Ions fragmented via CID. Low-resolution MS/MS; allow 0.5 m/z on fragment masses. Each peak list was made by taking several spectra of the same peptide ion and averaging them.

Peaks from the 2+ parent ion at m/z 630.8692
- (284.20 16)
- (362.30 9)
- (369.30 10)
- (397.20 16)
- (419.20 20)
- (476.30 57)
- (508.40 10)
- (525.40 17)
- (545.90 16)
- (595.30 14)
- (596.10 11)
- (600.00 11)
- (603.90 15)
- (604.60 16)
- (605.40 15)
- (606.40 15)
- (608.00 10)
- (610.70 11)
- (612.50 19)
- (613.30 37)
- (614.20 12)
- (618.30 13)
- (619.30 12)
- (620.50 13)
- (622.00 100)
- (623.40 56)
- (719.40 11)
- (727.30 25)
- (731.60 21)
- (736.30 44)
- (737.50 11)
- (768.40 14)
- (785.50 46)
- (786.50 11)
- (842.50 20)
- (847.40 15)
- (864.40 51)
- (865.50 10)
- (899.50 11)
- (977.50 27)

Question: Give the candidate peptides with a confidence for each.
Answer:
- GLLLQLFGGTNK (0.99)

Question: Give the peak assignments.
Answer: b3 = 284.20, y3 = 362.30, a4 = 369.30, b4 = 397.20, y4 = 419.20, y5 = 476.30, b5-NH3 = 508.40, b5 = 525.40, y10++ = 545.90, b6-H2O = 620.50, prec-H2O++ = 622.00, y6 = 623.40, y7-NH3 = 719.40, y7 = 736.30, b7-NH3 = 768.40, b7 = 785.50, b7 iso1 = 786.50, b8 = 842.50, y8-NH3 = 847.40, y8 = 864.40, y8 iso1 = 865.50, b9 = 899.50, y9 = 977.50